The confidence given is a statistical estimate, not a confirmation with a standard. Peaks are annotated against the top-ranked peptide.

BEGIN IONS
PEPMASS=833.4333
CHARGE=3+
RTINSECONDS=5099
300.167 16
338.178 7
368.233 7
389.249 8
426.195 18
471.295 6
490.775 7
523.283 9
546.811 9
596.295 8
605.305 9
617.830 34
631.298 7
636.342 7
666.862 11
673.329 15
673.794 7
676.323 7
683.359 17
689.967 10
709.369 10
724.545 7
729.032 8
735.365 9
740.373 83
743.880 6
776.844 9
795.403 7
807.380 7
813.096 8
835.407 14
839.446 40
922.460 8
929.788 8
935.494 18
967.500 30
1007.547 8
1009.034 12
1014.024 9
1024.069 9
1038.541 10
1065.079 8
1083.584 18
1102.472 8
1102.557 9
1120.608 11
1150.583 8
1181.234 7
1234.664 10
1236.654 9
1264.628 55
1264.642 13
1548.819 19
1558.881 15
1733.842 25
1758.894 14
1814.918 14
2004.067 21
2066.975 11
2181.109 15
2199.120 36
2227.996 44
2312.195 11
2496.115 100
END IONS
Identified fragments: 389.25 -> y3 +TLR, 683.36 -> y5 +MY, 740.37 -> y6 +G, 839.45 -> y7 +V, 967.50 -> y8 +Q, 1038.54 -> y9 +A, 1264.64 -> y11 +PE, 922.46 -> y16++, 2199.12 -> y19 +LEL, 2312.20 -> y20 +I, 300.17 -> b2 +WI, 1007.55 -> b8, 1120.61 -> b9 +L, 1234.66 -> b10 +N, 617.83 -> b10++, 1758.89 -> b15, 2181.11 -> y19-H2O, 426.20 -> int(PEAQ)
Candidates, best first: {"WILELSHQLNPEAQVGMYTLR": "99%"}
PTMs: none
Calculated monoisotopic mass: 2497.2788 Da
Precursor error: -0.3 ppm
Bond coverage: 12 of 20
Measured neutral mass: 2497.278 Da
Stretches of unproven order: L3-L5, S6-Q8, P11-E12, M17-Y18, T19-R21

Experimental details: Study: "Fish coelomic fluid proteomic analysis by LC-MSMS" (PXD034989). Cleaved with trypsin. Instrument: timsTOF Pro.